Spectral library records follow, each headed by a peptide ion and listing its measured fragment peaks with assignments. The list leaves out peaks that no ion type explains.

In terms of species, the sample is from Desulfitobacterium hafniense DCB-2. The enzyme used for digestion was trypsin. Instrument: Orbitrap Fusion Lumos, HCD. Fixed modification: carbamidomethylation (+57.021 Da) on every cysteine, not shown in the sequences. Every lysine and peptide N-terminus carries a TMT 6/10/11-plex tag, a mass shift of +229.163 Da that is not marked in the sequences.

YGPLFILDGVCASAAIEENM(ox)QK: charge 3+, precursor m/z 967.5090
120.0811	10 <F immonium>;
133.0434	9 <C(cam) immonium>;
230.1709	22 <cleaved tag>;
232.0758	6 <int(CA)>;
286.1407	8 <int(LDG)>;
301.0975	14 <int(CAS-H2O)>;
319.1082	5 <int(CAS)>;
342.2036	5 <int(ILD)>;
376.2773	21 <y1>;
393.2353	9 <b1>;
450.2569	10 <b2>;
487.3098	6 <y2-NH3>;
504.3365	15 <y2>;
587.3741	10 <y3-CH4SO>;
632.3994	10 <a4>;
660.3945	40 <b4>;
701.4170	14 <y4-CH4SO>;
765.4155	6 <y4>;
779.4683	19 <a5>;
807.4632	100 <b5>;
830.4602	14 <y5-CH4SO>;
892.5527	7 <a6>;
894.4586	7 <y5>;
920.5476	62 <b6>;
959.5030	25 <y6-CH4SO>;
1023.5014	10 <y6>;
1033.6318	17 <b7>;
1072.5870	15 <y7-CH4SO>;
1136.5853	5 <y7>;
1143.6248	14 <y8-CH4SO>;
1148.6594	25 <b8>;
1205.6808	34 <b9>;
1214.6619	6 <y9-CH4SO>;
1276.7538	8 <a10>;
1301.6932	6 <y10-CH4SO>;
1304.7490	20 <b10>
Posterior probability: 99%